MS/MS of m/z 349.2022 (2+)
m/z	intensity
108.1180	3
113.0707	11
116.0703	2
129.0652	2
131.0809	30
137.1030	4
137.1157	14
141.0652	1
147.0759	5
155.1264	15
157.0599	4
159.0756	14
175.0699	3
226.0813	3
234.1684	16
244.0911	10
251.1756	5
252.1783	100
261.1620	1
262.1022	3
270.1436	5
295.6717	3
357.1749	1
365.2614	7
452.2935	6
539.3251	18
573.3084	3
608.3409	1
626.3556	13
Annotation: 155.1264 y1 +K(+8); 252.1783 y2 +P; 365.2614 y3 +L; 452.2935 y4 +S; 539.3251 y5 +S; 626.3556 y6 +S; 159.0756 b2 +AS; 137.1157 y1-18; 234.1684 y2-18; 261.1620 y5-18^2; 608.3409 y6-18; 141.0652 b2-18; 131.0809 a2; 147.0759 int(SS-28); 157.0599 int(SS-18); 175.0699 int(SS); 244.0911 int(SSS-18); 262.1022 int(SSS)
Match: ASSSLPK(+8) (99%)
Formula: C23[13C]6H52N6[15N]2O11; Mass error: +0.1 ppm; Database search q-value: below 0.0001

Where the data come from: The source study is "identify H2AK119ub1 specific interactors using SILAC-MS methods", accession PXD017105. The analysed material came from Homo sapiens. SILAC-labelled 293T nuclear extract; pull-down with biotinylated H2A or H2AK119ub1 mononucleosomes on streptavidin beads; light and heavy eluates combined, in-gel digested; nano-LC-MS/MS on Easy nLC 1000 with Q Exactive. Recorded for this sample: strain: HEK293T; material: nuclear extract pull-down; extract: mononucleosome pull-down, in-gel digest; bait: H2AK119ub1 mononucleosome and unmodified H2A mononucleosome mixed. The proteins underwent trypsin digestion. Mass spectrometer Q Exactive, fragmentation HCD.